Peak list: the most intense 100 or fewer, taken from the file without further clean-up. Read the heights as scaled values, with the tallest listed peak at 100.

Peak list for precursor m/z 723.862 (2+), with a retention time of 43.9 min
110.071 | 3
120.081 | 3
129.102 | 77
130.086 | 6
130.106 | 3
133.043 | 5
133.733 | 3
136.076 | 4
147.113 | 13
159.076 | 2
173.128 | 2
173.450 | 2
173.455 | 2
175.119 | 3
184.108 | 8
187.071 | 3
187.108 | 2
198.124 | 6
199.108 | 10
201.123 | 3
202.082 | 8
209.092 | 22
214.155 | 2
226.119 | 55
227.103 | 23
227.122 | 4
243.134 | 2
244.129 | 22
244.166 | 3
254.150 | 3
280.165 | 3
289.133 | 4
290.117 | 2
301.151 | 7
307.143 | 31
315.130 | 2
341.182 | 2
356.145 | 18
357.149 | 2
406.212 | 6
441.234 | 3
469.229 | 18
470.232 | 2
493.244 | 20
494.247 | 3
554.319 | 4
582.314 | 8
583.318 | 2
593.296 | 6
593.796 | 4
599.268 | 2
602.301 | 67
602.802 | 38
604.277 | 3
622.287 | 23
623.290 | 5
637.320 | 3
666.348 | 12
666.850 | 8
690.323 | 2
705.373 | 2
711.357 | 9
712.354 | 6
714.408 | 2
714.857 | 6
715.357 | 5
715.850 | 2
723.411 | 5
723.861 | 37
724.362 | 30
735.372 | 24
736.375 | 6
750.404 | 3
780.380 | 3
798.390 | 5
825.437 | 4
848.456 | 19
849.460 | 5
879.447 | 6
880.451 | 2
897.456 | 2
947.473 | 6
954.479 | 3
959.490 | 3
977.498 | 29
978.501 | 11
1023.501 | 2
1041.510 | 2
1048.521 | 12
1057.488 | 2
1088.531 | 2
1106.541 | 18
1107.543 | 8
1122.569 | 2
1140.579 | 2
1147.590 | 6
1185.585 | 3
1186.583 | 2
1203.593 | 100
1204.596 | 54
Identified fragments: y(1) (147.11); y(2) (307.14); y(3) (406.21); y(4) (493.24); y(5) (622.29); y(6) (735.37); y(7) (848.46); y(8) (977.50); y(9) (1106.54); y(10) (1203.59); y(10)^2+ (602.30); y(11)^2+ (666.35); b(2) (244.13); b(3) (341.18); b(5) (599.27); b(7) (825.44); b(8) (954.48); b(9) (1041.51); b(10) (1140.58); y(1)-H2O (129.10); y(1)-NH3 (130.09); y(2)-H2O (289.13); y(2)-NH3 (290.12); y(5)-H2O (604.28); y(8)-H2O (959.49); y(9)-H2O (1088.53); y(10)-H2O (1185.59); y(10)-H2O^2+ (593.30); b(2)-H2O (226.12); b(2)-NH3 (227.10); b(8)-NH3^2+ (469.23); b(9)-H2O (1023.50); b(10)-H2O (1122.57); precursor-H2O^2+ (714.86); precursor^2+ (723.86); int. SV (187.11); int. EL (243.13); int. PEE (356.15); int. PEELI (582.31); int. PEELIE (711.36); immonium C(cam) (133.04); y(1)-H2O isotope (130.11); b(2)-H2O isotope (227.12); int. PEE isotope (357.15); y(4) isotope (494.25); int. PEELI isotope (583.32); y(10)-H2O^2+ isotope (593.80); y(10)^2+ isotope (602.80); y(5) isotope (623.29); y(11)^2+ isotope (666.85); int. PEELIE isotope (712.35); precursor-H2O^2+ isotope (715.36); precursor^2+ isotope (724.36); y(6) isotope (736.38); y(7) isotope (849.46); y(8) isotope (978.50); y(9) isotope (1107.54); y(10)-H2O isotope (1186.58); y(10) isotope (1204.60)
Proposed sequence: DKPEELIESVC(+57.02)K, 99%
Modifications: carbamidomethylation on C11 | Backbone bonds with an ion: 11 of 11 | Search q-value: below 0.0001 | Protein's organism: Sulfurospirillum multivorans | Measured neutral mass: 1445.709 Da | Residues the ladder does not order: none

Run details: The study covers Sulfurospirillum multivorans and Sulfurospirillum cavolei NBRC 109482. Experimental condition: material: cells; extract: crude extract, short SDS gel cleanup. Proteolysis: trypsin. Instrument: Orbitrap Fusion, HCD.